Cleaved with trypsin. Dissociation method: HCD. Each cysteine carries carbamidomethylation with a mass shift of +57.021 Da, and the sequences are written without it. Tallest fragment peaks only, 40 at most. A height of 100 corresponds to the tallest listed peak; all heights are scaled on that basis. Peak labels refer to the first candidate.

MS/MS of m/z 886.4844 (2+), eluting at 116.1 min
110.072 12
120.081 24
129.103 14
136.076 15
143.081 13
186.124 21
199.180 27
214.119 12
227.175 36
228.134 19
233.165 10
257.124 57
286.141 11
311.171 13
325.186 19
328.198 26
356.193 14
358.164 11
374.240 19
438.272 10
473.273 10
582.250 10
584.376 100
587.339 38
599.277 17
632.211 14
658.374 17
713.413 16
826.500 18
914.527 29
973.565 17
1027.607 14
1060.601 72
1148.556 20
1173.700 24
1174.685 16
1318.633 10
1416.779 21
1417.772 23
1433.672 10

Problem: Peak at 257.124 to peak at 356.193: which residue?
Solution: Gap: 99.069 | Match: valine (V) | Residue mass: 99.068

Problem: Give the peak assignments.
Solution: y3 +NLK = 374.24; y5 +PI = 584.38; y6 +E = 713.41; y7 +L = 826.50; y8 +F = 973.57; y9 +S = 1060.60; y12 +DQI = 1416.78; b2 +AA = 143.08; b3 +N = 257.12; b4 +V = 356.19; b6 +DQ = 599.28; y1-H2O = 129.10; b6-NH3 = 582.25; a4 = 328.20; int(NV-CO) = 186.12; int(NV) = 214.12; int(IN) = 228.13; int(PIN) = 325.19; int(PINL) = 438.27; imm(F) = 120.08; y12 M+1 = 1417.77

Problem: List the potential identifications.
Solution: {"AANVDQISFLEPINLK": "confident, 99%"}

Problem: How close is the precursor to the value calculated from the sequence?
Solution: By calculation the m/z is 886.4831, which means an error of +1.5 ppm.